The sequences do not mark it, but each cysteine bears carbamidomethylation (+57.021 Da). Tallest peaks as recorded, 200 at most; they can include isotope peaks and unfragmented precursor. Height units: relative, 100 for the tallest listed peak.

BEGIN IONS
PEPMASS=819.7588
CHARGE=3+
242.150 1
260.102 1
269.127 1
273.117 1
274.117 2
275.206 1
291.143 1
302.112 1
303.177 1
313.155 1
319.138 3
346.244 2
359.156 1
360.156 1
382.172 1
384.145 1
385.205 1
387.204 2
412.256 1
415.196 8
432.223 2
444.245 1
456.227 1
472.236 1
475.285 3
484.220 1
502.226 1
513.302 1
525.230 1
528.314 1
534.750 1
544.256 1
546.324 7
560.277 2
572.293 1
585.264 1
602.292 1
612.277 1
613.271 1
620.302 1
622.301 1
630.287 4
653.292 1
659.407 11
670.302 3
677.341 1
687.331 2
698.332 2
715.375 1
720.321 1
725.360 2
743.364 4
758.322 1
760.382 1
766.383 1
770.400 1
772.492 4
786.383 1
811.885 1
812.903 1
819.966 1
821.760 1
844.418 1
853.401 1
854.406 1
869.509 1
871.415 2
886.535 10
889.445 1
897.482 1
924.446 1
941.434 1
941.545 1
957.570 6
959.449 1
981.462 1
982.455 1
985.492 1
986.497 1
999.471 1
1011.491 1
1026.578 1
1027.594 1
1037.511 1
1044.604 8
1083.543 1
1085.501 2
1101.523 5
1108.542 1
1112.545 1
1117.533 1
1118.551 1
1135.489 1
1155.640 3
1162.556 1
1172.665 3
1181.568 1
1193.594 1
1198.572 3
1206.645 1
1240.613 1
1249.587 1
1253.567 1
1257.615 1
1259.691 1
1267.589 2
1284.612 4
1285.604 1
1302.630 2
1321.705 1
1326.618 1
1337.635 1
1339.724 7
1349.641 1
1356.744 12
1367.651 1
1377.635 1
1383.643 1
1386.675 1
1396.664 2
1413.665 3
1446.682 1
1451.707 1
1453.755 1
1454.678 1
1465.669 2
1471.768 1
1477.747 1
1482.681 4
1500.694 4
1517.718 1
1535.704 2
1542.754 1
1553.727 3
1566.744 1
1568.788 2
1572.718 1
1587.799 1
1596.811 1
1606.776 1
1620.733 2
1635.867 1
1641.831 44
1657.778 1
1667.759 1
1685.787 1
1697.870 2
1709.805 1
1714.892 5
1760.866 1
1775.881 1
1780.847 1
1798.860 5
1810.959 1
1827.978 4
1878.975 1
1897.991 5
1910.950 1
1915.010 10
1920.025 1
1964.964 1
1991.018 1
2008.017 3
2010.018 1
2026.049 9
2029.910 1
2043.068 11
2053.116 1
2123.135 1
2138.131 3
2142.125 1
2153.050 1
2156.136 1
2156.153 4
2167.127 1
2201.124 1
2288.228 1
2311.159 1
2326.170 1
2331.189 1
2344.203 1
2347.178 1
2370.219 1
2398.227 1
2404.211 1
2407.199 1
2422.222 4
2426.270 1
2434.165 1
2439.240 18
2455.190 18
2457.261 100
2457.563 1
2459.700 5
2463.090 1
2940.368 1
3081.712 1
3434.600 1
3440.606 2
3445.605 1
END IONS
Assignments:
| m/z | ion |
|---|---|
| 2457.261 | p |
| 1356.744 | y13 |
| 659.407 | y6 |
| 886.535 | y8 |
| 1915.010 | y18 |
| 2026.049 | y19 |
| 415.196 | b4-NH3 |
| 1044.604 | y10 |
| 546.324 | y5 |
| 1339.724 | y13-NH3 |
| 957.570 | y9 |
| 1101.523 | b10 |
| 1897.991 | y18-NH3 |
| 1798.860 | b17 |
| 1714.892 | y16 |
| 1827.978 | y17 |
| 772.492 | y7 |
| 1482.681 | b14-H2O |
| 1500.694 | b14 |
| 743.364 | b7 |
| 630.287 | b6 |
| 319.138 | b3 |
| 475.285 | y4 |
| 1155.640 | y11-NH3 |
| 1172.665 | y11 |
| 1198.572 | b11 |
| 1553.727 | b15-H2O |
| 2008.017 | y19-H2O |
| 1413.665 | b13 |
| 1267.589 | b12-H2O |
| 346.244 | y3 |
| 1697.870 | y16-NH3 |
| 432.223 | b4 |
| 725.360 | b7-H2O |
| 1568.788 | y15-H2O |
| 698.332 | b13-H2O++ |
| 1810.959 | y17-NH3 |
| 585.264 | int. PSQSAN |
| 1780.847 | b17-H2O |
| 602.292 | a6 |
| 612.277 | b6-H2O |
| 869.509 | y8-NH3 |
| 472.236 | int. LKDD |
| 1471.768 | y14 |
| 302.112 | b3-NH3 |
| 986.497 | b9 |
| 275.206 | y2 |
| 1685.787 | b16 |
| 1657.778 | a16 |
| 1667.759 | b16-H2O |
| 412.256 | int. ANLL |
| 715.375 | a7 |
| 444.245 | int. SLKD |
| 385.205 | int. LAEA |
| 528.314 | y5-H2O |
| 2311.159 | b22 |
| 1259.691 | y12 |
| 359.156 | int. KDD |
| 273.117 | int. SAN |
| 1453.755 | y14-H2O |
| 291.143 | a3 |
| 1964.964 | b19-H2O |
| 2326.170 | y22-NH3 |
Best match: NGFIQ[Ammonia-loss]SLKDDPSQSANLLAEAKK 60% or N[Ammonia-loss]GFIQSLKDDPSQSANLLAEAKK 5% or something unlisted 35%

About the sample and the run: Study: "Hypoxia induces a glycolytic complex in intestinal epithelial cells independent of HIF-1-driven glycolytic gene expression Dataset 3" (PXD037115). Species of origin: Homo sapiens. Sample details: strain: Caco-2; material: cells. Cleaved with trypsin. Mass spectrometer: Q Exactive. Peaks come from MaxQuant's processed lists, in which most multiply charged fragments are given as 1+.